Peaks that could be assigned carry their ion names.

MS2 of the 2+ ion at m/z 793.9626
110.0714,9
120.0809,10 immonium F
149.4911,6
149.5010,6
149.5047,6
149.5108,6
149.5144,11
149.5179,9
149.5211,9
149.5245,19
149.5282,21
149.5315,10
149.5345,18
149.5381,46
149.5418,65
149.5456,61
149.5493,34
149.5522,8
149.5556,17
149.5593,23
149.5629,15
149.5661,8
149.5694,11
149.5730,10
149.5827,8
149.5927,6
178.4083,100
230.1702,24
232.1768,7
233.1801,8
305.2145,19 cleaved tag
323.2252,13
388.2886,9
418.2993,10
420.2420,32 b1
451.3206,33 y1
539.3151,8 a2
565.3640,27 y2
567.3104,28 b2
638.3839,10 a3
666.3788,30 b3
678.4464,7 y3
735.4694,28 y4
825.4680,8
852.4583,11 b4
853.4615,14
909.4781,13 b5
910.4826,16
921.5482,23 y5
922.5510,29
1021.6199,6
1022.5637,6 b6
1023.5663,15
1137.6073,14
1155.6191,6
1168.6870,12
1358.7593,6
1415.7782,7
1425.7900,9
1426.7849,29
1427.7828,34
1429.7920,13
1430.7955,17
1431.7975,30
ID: (tmtpro)-DFVWGLNK(tmtpro), very strong, 99%
Mods: a TMTpro tag on the N-terminus and a TMTpro tag on K8
Elemental formula: C63[13C]14H117N13[15N]4O18
Calculated mass: 1585.9114 Da
Mass error: -0.4 ppm
Intensity explained: 24%
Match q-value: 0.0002
Protein match: Protein kinase C delta type (PRKCD, Q05655)
Measured neutral mass: 1585.911 Da
Residues whose order the peaks leave open: none

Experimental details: The biological material was derived from Homo sapiens. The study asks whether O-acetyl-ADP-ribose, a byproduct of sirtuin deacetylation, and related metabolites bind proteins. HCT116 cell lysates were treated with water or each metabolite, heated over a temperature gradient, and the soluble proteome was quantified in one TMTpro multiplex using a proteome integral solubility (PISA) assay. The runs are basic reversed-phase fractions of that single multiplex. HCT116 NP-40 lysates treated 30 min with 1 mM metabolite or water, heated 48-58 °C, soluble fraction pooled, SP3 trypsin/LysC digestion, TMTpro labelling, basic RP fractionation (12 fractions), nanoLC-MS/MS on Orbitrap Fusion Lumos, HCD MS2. The sample: strain: HCT116; material: cell lysate; extract: soluble fraction after 48-58 °C heat gradient; multiplexed treatments: water control, O-acetyl-ADP-ribose, ADP-ribose, nicotinamide, NAD, AMP (1 mM each). Protein digestion was performed with trypsin. Data were collected with HCD fragmentation on Orbitrap Fusion Lumos.